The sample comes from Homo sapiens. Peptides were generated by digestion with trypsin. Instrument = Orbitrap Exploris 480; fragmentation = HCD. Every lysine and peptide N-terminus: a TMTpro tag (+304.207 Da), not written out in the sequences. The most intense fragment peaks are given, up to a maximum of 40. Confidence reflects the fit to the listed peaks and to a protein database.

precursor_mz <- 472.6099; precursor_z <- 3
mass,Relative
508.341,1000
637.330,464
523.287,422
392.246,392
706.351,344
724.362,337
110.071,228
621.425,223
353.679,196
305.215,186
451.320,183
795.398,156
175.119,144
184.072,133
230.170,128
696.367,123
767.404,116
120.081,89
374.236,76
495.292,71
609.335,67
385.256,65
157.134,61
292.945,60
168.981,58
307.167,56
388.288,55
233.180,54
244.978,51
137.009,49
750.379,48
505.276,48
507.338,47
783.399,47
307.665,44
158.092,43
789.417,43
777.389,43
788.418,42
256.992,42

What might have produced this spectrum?
SMNSALGK
ID confidence: 0.99

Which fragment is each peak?
ion	m/z
tag ion	305.215
b1	392.246
y1	451.320
a2	495.292
b2-H2O	505.276
y2	508.341
b2	523.287
a3	609.335
y3	621.425
b3	637.330
a4	696.367
b4-H2O	706.351
b4	724.362
a5	767.404
b5-H2O	777.389
b5	795.398

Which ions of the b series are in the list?
b1, b2, b3, b4 and b5.